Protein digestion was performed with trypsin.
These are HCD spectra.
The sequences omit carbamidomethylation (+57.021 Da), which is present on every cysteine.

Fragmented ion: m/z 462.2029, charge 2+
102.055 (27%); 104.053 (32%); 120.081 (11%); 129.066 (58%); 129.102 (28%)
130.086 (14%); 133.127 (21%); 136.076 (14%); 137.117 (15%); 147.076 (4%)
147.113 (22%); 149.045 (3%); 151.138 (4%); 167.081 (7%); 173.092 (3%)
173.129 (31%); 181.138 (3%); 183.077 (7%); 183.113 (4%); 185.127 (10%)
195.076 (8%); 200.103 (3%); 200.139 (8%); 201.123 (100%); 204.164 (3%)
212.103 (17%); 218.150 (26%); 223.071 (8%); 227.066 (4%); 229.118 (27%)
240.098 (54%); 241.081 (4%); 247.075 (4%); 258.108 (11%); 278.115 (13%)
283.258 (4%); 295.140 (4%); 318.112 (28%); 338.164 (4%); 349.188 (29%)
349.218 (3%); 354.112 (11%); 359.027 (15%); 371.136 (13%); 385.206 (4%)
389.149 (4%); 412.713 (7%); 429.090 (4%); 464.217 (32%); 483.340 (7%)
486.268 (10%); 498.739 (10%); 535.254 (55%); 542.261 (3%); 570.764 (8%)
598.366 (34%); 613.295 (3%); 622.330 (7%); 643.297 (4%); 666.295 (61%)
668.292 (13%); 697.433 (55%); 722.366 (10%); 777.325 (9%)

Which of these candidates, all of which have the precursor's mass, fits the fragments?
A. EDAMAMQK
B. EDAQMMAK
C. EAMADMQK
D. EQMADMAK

(D)
Tally of matched b and y ions: 1 for A, 3 for B, 1 for C and 8 for D.

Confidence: confident, 99%
Marked peaks:
mz,ion
147.11,y1
218.15,y2
349.19,y3
464.22,y4
535.25,y5
666.30,y6
258.11,b2
389.15,b3
129.10,y1-H2O
130.09,y1-NH3
200.14,y2-H2O
201.12,y2-NH3
777.33,y7-NH3
240.10,b2-H2O
241.08,b2-NH3
371.14,b3-H2O
102.06,a1
247.08,internal-DM
318.11,internal-MAD
104.05,imm(M)